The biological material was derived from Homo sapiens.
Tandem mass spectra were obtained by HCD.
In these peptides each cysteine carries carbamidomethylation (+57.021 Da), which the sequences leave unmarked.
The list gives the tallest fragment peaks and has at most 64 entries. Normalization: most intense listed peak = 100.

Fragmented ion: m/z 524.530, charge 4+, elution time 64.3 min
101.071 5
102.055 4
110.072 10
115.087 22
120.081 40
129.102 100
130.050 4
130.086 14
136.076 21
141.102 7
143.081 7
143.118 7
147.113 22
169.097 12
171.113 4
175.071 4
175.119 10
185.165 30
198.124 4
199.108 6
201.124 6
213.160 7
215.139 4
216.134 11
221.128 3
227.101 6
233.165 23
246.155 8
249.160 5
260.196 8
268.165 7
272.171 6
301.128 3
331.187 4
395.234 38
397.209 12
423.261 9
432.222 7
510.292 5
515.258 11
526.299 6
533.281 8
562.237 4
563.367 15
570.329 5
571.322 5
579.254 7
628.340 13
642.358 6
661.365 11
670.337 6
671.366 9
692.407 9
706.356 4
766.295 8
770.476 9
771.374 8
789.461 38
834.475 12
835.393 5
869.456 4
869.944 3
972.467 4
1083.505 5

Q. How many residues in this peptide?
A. Peptide length = 19 residues.

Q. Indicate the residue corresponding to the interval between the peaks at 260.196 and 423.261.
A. The spacing comes out at 163.065. That corresponds to tyrosine (Y), residue mass 163.063.

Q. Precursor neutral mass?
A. Result 2094.091 Da; calc: (m/z − 1.00728) × 4.

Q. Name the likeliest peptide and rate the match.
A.
1) AASKPAVEIKQEGDTFYIK	almost certain

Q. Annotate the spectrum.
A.
101.07 → immonium Q
102.06 → immonium E
115.09 → a2
120.08 → immonium F
129.10 → y1-H2O
130.09 → y1-NH3
136.08 → immonium Y
143.08 → b2
147.11 → y1
260.20 → y2
268.17 → internal PAV
397.21 → internal PAVE
423.26 → y3
510.29 → internal PAVEI
526.30 → b6
570.33 → y4
869.46 → y15²⁺
972.47 → y8
1083.51 → y9-NH3